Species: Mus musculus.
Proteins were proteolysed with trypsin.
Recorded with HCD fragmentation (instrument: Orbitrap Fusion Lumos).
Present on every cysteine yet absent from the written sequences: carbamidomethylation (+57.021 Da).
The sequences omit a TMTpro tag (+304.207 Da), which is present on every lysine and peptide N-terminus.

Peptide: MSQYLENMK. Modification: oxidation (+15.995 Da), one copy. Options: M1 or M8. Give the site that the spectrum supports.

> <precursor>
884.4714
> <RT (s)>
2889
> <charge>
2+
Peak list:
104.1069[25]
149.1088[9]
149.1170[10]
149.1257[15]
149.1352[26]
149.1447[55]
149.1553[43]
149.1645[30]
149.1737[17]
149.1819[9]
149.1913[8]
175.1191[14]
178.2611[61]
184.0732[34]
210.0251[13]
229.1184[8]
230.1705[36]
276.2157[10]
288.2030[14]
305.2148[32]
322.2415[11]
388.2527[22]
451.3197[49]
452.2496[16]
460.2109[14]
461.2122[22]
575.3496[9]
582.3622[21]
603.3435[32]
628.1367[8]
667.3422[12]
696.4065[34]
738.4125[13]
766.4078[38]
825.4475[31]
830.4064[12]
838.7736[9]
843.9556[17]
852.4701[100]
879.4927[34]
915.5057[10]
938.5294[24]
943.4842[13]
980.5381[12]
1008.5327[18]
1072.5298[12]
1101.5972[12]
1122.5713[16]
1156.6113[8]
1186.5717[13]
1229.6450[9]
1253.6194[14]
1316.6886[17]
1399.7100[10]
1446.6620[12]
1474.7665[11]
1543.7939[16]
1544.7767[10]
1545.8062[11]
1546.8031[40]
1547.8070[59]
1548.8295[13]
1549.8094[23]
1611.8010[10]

The answer is M1, corresponding to M(+15.99)SQYLENMK. Take y3 at 696.4065, y4 at 825.4475 and y5 at 938.5294: this evidence fits M1 and not M8.

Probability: 99%
Fragment annotation: 305.2148 [whole tag], 451.3197 [y1], 452.2496 [b1], 582.3622 [y2], 603.3435 [b3-CH4SO], 667.3422 [b3], 696.4065 [y3], 766.4078 [b4-CH4SO], 825.4475 [y4], 830.4064 [b4], 852.4701 [parent-CH4SO^2], 879.4927 [b5-CH4SO], 938.5294 [y5], 943.4842 [b5], 1008.5327 [b6-CH4SO], 1072.5298 [b6], 1101.5972 [y6], 1122.5713 [b7-CH4SO], 1186.5717 [b7], 1229.6450 [y7], 1253.6194 [b8-CH4SO], 1316.6886 [y8]